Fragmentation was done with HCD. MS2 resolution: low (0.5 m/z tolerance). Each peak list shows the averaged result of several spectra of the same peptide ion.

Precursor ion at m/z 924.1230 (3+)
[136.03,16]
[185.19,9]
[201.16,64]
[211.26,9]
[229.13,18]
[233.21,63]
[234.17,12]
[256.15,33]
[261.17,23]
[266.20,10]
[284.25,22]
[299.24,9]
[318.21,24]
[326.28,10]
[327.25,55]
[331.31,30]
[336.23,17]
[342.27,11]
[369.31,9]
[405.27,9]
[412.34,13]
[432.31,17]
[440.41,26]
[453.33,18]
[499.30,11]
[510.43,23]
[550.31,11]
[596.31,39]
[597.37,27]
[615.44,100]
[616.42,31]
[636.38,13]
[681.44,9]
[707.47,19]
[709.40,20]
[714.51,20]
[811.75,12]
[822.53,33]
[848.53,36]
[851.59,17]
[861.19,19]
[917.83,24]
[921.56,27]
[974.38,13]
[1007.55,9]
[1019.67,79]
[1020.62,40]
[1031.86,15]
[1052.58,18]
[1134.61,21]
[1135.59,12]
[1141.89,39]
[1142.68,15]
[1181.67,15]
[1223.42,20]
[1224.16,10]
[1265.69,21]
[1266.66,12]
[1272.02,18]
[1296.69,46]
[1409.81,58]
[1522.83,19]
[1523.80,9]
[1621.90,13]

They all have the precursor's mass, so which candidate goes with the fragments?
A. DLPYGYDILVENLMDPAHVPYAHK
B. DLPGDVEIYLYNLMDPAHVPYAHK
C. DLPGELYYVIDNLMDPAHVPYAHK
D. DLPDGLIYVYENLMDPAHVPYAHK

A fits best. Counting the matched b and y ions gives 20 for A, 13 for B, 13 for C and 14 for D.

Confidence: 0.99
Matched peaks:
ion	m/z
immonium Y	136.03
a2	201.16
b2-H2O	211.26
b2	229.13
y2-H2O	266.20
y2	284.25
b3	326.28
y9 2+	510.43
y5	615.44
y5 isotope	616.42
b6	709.40
y6	714.51
y14 2+	811.75
y22 3+	848.53
y7	851.59
y15 2+	861.19
y16 2+	917.83
y17 2+	974.38
y9	1019.67
y9 isotope	1020.62
y18 2+	1031.86
y10	1134.61
y10 isotope	1135.59
y20 2+	1141.89
y21 2+	1223.42
y11	1265.69
y11 isotope	1266.66
y22 2+	1272.02
y14	1621.90